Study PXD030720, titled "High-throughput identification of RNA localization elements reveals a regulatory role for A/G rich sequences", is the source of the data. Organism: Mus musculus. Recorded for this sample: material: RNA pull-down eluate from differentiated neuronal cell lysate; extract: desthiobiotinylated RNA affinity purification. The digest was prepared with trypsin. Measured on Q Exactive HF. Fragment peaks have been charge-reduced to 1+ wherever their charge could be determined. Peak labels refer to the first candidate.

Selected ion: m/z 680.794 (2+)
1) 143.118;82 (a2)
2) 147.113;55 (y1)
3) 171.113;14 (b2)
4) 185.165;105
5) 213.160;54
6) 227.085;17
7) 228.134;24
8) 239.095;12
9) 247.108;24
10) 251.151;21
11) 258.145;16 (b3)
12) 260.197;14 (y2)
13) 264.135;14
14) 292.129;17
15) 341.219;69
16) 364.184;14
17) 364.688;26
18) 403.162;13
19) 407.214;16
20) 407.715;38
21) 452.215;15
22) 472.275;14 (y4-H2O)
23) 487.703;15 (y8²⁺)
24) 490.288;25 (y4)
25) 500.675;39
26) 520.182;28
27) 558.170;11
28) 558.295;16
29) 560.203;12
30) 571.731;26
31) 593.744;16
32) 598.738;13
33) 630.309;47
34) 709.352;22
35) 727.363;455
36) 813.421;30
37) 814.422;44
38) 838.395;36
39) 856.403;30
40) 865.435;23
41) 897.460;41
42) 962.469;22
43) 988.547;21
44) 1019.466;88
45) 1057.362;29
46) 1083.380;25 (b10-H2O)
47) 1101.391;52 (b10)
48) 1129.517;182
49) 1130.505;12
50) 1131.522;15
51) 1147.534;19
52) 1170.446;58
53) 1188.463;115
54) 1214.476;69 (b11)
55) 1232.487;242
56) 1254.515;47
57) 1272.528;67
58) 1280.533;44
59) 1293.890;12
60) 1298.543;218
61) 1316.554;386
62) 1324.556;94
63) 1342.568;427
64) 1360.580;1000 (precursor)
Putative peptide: GLSEDTTEETLK with a calcium ion in place of two protons (+37.947 Da); the site is not settled [tentative]
Neutral mass: 1359.573 Da